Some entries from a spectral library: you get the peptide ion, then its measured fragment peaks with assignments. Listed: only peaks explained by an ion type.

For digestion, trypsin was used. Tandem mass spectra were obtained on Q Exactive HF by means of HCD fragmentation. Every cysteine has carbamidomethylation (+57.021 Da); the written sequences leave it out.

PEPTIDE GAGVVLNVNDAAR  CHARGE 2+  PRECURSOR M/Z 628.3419
101.071, 859 "a2"
129.066, 539 "b2"
175.118, 1713 "y1"
186.087, 3281 "b3"
228.134, 902 "int LN"
256.164, 704 "int GVV"
257.160, 5537 "a4"
285.155, 5166 "b4"
317.193, 2482 "y3"
356.228, 2031 "a5"
384.223, 616 "b5"
546.263, 2590 "y5"
645.327, 2632 "y6"
759.374, 7725 "y7"
872.459, 10000 "y8"
971.525, 8057 "y9"
P(correct): 0.99

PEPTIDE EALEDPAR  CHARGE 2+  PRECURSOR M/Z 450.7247
102.055, 1364 "a1"
157.133, 201 "int AL-CO"
158.093, 122 "y1-NH3"
173.092, 2004 "a2"
175.119, 3154 "y1"
183.076, 1235 "b2-H2O"
185.128, 117 "int AL"
201.087, 1364 "b2"
215.139, 1233 "int LE-CO"
243.134, 1450 "int LE"
246.156, 183 "y2"
296.160, 470 "b3-H2O"
325.198, 181 "y3-H2O"
326.181, 510 "y3-NH3"
343.208, 10000 "y3"
350.685, 113 "y6^2+"
358.161, 365 "int LED"
458.236, 3113 "y4"
569.267, 1001 "y5-H2O"
587.278, 3396 "y5"
700.362, 1766 "y6"
P(correct): 0.99

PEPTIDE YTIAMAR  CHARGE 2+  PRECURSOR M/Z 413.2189
104.053, 800 "Imm-M"
136.076, 10000 "Imm-Y"
158.092, 771 "y1-NH3"
175.119, 2800 "y1"
229.130, 662 "y2-NH3"
237.123, 2496 "a2"
246.156, 257 "y2"
247.108, 675 "b2-H2O"
265.118, 784 "b2"
377.197, 757 "y3"
431.204, 219 "y4-NH3"
448.233, 3423 "y4"
561.317, 4312 "y5"
662.363, 2559 "y6"
P(correct): 0.99

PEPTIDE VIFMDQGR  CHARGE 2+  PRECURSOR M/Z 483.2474
101.071, 371 "Imm-Q"
104.053, 291 "Imm-M"
120.081, 5610 "Imm-F"
158.092, 464 "y1-NH3"
175.119, 7674 "y1"
185.165, 9736 "a2"
213.160, 2836 "b2"
233.164, 1909 "int IF-CO"
261.159, 269 "int IF"
342.187, 370 "y3-H2O"
343.172, 308 "y3-NH3"
360.196, 3404 "y3"
394.141, 288 "int FMD"
475.225, 2649 "y4"
588.286, 791 "b5-H2O"
606.266, 2559 "y5"
753.332, 10000 "y6"
866.425, 393 "y7"
P(correct): 0.99

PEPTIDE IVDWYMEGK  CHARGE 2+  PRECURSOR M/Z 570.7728
102.056, 292 "Imm-E"
129.102, 2817 "y1-H2O"
130.087, 1152 "y1-NH3"
136.076, 2869 "Imm-Y"
147.113, 1678 "y1"
159.092, 574 "Imm-W"
185.165, 10000 "a2"
186.123, 309 "y2-H2O"
187.108, 300 "y2-NH3"
204.135, 1930 "y2"
213.160, 1741 "b2"
261.090, 350 "int ME"
267.115, 375 "int YM-CO"
295.111, 324 "int YM"
302.115, 1982 "int DW"
315.167, 1071 "y3-H2O"
328.188, 426 "b3"
333.177, 1835 "y3"
464.220, 1835 "y4"
465.178, 1289 "int DWY"
627.276, 1240 "y5"
813.365, 584 "y6"
928.388, 4619 "y7"
1027.448, 1450 "y8"
P(correct): 0.99